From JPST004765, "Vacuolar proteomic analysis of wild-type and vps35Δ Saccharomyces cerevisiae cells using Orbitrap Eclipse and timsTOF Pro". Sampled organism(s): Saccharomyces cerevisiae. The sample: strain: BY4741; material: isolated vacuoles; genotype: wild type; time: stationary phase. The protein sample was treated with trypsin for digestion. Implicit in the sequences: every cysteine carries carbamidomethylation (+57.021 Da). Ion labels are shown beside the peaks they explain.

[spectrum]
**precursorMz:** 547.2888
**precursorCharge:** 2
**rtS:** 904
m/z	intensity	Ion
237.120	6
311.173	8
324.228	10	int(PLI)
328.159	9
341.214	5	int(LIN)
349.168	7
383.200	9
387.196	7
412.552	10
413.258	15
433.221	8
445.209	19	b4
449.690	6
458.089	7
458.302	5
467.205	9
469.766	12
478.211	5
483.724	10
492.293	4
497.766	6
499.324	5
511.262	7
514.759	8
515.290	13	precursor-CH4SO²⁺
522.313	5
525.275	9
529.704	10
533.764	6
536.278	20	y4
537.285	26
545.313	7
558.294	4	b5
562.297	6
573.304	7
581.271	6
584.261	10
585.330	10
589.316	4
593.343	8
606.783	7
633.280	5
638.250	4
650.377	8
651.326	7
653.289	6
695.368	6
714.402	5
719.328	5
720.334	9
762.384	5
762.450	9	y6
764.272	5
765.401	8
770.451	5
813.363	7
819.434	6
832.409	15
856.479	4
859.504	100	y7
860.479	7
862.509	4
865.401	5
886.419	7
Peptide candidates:
1. SM[Oxidation]PLINFQK: 98%
Modified residues: oxidation on M2; Theoretical neutral mass: 1092.5638 Da; Backbone bonds with an ion: 4 of 8; Organism: Saccharomyces cerevisiae; Precursor neutral mass: 1092.563 Da; Residues the ladder does not order: S1-M2, N6-K9